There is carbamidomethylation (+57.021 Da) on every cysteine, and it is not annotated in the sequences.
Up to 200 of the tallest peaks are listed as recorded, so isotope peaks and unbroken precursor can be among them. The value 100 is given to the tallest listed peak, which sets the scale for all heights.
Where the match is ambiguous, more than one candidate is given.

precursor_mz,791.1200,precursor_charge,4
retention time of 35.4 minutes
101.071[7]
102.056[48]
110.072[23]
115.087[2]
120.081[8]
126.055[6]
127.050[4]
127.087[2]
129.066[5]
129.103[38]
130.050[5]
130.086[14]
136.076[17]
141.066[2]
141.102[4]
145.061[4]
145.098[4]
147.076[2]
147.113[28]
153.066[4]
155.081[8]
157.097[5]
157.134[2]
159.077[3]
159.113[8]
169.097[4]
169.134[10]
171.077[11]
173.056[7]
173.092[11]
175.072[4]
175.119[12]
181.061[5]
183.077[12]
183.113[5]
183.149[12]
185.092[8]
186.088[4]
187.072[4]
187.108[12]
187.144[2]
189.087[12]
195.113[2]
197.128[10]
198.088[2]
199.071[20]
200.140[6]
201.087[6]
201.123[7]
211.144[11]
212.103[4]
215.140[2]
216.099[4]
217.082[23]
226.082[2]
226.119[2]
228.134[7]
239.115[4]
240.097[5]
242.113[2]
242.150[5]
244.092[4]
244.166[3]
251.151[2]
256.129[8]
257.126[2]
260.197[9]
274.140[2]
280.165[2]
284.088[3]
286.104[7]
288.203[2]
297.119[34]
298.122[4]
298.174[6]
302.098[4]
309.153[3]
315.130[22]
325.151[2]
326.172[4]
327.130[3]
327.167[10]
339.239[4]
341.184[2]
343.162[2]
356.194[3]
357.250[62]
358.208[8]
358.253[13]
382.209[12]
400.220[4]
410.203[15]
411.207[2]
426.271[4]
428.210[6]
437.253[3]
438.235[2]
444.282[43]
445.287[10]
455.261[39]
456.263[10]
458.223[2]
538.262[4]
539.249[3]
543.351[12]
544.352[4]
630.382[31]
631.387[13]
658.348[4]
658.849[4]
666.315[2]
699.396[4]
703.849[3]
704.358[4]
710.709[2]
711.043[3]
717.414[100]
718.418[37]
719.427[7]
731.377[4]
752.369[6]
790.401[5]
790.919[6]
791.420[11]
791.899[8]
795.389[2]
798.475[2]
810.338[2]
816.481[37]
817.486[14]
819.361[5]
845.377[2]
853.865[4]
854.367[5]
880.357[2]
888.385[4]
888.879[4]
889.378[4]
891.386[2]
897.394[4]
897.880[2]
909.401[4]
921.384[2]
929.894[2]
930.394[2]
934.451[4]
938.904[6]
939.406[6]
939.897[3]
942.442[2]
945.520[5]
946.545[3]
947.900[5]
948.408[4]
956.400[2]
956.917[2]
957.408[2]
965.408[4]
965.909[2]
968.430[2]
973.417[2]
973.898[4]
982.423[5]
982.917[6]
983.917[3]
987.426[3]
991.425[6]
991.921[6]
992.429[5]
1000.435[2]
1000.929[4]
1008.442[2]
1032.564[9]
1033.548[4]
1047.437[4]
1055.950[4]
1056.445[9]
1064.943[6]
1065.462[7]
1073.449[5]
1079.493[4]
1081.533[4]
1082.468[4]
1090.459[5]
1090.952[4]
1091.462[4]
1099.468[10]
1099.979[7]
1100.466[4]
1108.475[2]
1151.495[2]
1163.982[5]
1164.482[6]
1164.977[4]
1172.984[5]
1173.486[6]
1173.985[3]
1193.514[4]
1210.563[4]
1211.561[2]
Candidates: {"EANLQQNEEKNHSDSSTSESEVSSVSPLK via the M+1 peak": "good"}
Chemical formula: C127H206N38O56; Protein: Serine/threonine-protein phosphatase 4 regulatory subunit 2 (PPP4R2, Q9NY27); Position in protein: 201-229; Observed mass: 3160.451 Da (M+1 peak); Order not shown by the fragments: E1-A2, Q5-D14, S15-T17
Matched peaks: 101.071 = imm(Q), 102.056 = a1, 110.072 = imm(H), 129.103 = y1-H2O, 130.086 = y1-NH3, 147.076 = SS-CO internal, 147.113 = y1, 157.097 = SP-CO internal, 159.113 = VS-CO internal, 169.097 = VS-H2O internal, 171.077 = ST-H2O internal, 173.092 = a2, 175.072 = SS internal, 183.077 = b2-H2O, 183.149 = PL-CO internal, 185.092 = SP internal, 186.088 = AN internal, 187.108 = VS internal, 189.087 = ST internal, 199.071 = SE-H2O internal, 200.140 = NL-CO internal, 201.087 = b2, 211.144 = PL internal, 216.099 = NE-CO internal, 217.082 = SE internal, 226.082 = NE-H2O internal, 228.134 = NL internal, 242.150 = LQ internal, 244.092 = NE internal, 256.129 = VSS-H2O internal, 257.126 = QQ internal, 260.197 = y2, 274.140 = VSS internal, 280.165 = SPL-H2O internal, 297.119 = b3-H2O, 298.122 = b3-H2O isotope, 298.174 = SPL internal, 315.130 = b3, 339.239 = y3-H2O, 356.194 = NLQ internal, 357.250 = y3, 358.253 = y3 isotope, 400.220 = a4, 410.203 = b4-H2O, 411.207 = b4-H2O isotope, 426.271 = y4-H2O, 428.210 = b4, 444.282 = y4, 445.287 = y4 isotope, 538.262 = b5-H2O, 539.249 = b5-NH3, 543.351 = y5, 544.352 = y5 isotope, 630.382 = y6, 631.387 = y6 isotope, 666.315 = b6-H2O, 699.396 = y7-H2O, 717.414 = y7, 718.418 = y7 isotope, 719.427 = y7 2nd isotope, 798.475 = y8-H2O, 816.481 = y8, 817.486 = y8 isotope, 819.361 = b14++, 853.865 = b15-H2O++, 854.367 = b15-NH3++, 897.394 = b16-H2O++, 897.880 = b16-NH3++, 909.401 = b8-H2O, 945.520 = y9, 947.900 = b17-H2O++, 948.408 = b17-H2O++ isotope, 956.917 = b17++, 991.425 = b18-H2O++, 991.921 = b18-H2O++ isotope, 992.429 = b18-H2O++ 2nd isotope, 1000.435 = b18++, 1000.929 = b18++ isotope, 1032.564 = y10, 1055.950 = b19-H2O++, 1056.445 = b19-H2O++ isotope, 1064.943 = b19++, 1099.468 = b20-H2O++, 1099.979 = b20-H2O++ isotope, 1108.475 = b20++, 1163.982 = b21-H2O++, 1164.482 = b21-H2O++ isotope, 1164.977 = b21-H2O++ 2nd isotope, 1172.984 = b21++, 1173.486 = b21++ isotope, 1173.985 = b21++ 2nd isotope

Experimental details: The specimen is from Homo sapiens. Recorded for this sample: strain: ZR-75-1; material: cultured breast cancer cells; health: breast carcinoma cell line; method: label-free LC-MS/MS, Q Exactive. Cleavage enzyme: trypsin. Tandem mass spectra were obtained by HCD.